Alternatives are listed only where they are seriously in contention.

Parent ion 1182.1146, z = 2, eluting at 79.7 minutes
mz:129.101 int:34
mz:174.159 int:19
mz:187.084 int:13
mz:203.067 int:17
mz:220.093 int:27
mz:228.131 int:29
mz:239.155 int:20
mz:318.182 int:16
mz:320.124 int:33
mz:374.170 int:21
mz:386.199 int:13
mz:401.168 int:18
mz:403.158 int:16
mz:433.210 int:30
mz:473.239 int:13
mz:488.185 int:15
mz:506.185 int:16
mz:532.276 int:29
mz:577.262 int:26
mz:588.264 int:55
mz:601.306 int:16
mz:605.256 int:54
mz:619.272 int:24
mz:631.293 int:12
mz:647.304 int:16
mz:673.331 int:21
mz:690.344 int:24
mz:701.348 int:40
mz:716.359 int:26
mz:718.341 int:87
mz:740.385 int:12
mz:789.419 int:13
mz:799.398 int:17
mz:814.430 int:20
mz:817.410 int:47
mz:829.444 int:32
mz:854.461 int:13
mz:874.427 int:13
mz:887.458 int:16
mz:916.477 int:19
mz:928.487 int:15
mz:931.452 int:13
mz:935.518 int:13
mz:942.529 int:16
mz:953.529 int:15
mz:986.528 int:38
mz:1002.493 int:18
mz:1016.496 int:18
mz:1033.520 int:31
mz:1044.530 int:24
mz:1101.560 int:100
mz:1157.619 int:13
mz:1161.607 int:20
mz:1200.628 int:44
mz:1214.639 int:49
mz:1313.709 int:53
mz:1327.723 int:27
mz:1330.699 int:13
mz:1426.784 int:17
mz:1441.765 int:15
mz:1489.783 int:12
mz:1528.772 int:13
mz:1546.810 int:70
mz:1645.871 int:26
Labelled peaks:
m/z 220.093: y2
m/z 1033.520: y9
m/z 1161.607: y10
m/z 1489.783: y14
m/z 1546.810: y15
m/z 1645.871: y16
m/z 953.529: y18(2+)
m/z 401.168: b4
m/z 605.256: b6
m/z 718.341: b7
m/z 817.410: b8
m/z 874.427: b9
m/z 931.452: b10
m/z 1002.493: b11
m/z 1330.699: b14
m/z 203.067: y2-NH3
m/z 789.419: y7-H2O
m/z 1016.496: y9-NH3
m/z 814.430: y16-H2O(2+)
m/z 799.398: b8-H2O
m/z 577.262: a6
m/z 690.344: a7
m/z 318.182: GFL internal
m/z 320.124: DGF internal
m/z 374.170: PEF internal
m/z 433.210: DGFL internal
m/z 473.239: PEFV internal
m/z 588.264: PEFVD internal
m/z 701.348: PEFVDI internal
Likeliest peptide: ADVDGFLVGGASLKPEFVDIINS (99%)
Mass error: +3.8 ppm | Intensity explained: 49% | Stretches of unproven order: A1-D4, S12-L13, P15-I21, N22-S23

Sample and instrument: Enzymatic digestion was performed using trypsin.